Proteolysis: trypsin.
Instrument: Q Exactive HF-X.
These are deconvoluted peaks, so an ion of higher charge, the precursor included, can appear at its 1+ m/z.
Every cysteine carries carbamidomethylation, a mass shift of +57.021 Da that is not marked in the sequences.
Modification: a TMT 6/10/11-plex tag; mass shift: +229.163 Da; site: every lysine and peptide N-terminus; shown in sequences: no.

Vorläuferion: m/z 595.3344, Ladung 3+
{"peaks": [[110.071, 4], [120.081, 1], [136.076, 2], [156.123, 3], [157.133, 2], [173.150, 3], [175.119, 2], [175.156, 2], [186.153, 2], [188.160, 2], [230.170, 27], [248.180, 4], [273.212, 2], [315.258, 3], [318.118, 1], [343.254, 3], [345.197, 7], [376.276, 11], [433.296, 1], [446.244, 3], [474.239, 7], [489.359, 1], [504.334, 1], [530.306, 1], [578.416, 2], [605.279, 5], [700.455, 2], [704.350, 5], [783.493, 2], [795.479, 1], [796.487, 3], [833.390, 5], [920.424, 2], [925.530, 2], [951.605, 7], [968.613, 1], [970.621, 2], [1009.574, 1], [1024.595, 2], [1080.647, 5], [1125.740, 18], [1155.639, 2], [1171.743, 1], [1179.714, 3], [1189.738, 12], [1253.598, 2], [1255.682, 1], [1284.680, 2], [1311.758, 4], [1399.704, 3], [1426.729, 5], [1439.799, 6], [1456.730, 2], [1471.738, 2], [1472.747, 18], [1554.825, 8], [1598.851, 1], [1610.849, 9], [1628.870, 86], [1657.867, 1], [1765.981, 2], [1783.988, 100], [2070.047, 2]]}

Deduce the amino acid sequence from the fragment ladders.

The precursor sits at m/z 595.3344 with charge 3+, so the neutral mass is 1782.981 Da.

We read the y series from the C-terminus, starting from water plus a proton (19.018):
y1 376.276: +357.258 = K(+229.16)
y? 951.605: +575.329 = a gap, left open
y? 1080.647: +129.042 = E
y? 1179.714: +99.067 = V
y? 1439.799: +260.085 = a gap that may be E + M (this step gives no order)
Gap between the last y ion and the whole peptide (MH+): 344.19 = D with the terminal +229.16

Series: b; read from: N-terminus; start: a proton (1.007):
b1 345.197: +344.190 = D with the terminal +229.16
b2 474.239: +129.042 = E
b3 605.279: +131.040 = M
b4 704.350: +99.071 = V
b5 833.390: +129.040 = E
b6 920.424: +87.034 = S
From the last b ion up to MH+ less water: 845.55 = a gap, left open

b 920.424 plus y 376.276 differs from the neutral mass plus two protons by 488.30 = a gap that may be K(+229.16) + M (this step gives no order)

Reading, N- to C-terminus: DEMVES[gap 488.30]K (unresolved stretches are given as masses).

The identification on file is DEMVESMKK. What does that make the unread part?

- MK[TMT6plex]: calculated 488.298, observed 488.30
Peptide mass: 1782.983 Da (calculated).

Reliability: confident
Ion assignments:
1783.99 → precursor
230.17 → intact tag
376.28 → y1
951.61 → y4
474.24 → b2
345.20 → b1
1439.80 → y8
605.28 → b3
833.39 → b5
1080.65 → y5
704.35 → b4
1179.71 → y6
446.24 → a2
920.42 → b6